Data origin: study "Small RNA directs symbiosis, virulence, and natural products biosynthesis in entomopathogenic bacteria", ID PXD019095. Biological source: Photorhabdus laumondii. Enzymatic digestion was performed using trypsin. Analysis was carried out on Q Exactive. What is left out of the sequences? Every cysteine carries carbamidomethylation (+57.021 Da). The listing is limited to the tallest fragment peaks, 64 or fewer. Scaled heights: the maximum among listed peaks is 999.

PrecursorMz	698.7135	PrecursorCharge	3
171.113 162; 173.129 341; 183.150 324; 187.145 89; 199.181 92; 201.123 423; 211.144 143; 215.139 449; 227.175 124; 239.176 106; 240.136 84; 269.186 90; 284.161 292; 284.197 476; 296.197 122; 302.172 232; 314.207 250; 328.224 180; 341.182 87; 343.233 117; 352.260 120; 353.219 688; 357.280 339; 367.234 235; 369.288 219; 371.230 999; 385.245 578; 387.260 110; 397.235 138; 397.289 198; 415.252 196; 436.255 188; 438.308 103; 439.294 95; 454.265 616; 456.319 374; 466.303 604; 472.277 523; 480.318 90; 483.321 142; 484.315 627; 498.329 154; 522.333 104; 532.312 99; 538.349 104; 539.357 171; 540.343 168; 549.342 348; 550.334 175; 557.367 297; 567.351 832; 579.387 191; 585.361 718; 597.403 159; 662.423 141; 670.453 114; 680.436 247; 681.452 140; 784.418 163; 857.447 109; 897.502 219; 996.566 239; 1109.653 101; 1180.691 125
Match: AVPIAEAMMAIVLMDHLLR
Posterior probability: 90%
PTMs: none | Formula: C93H160N24O24S3 | Error: -0.6 ppm | Intensity explained: 7% | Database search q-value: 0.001 | Protein match: Chorismate synthase (aroC, Q7N299) | Location: 328-346 | Order not fixed by the main ion series: A1-V2, P3-I4, A5-M9, M14-D15, H16-R19
Peak labels: {"171.113": "b2", "538.349": "y4", "784.418": "y6", "857.447": "y15 2+", "897.502": "y7", "996.566": "y8", "1109.653": "y9", "1180.691": "y10"}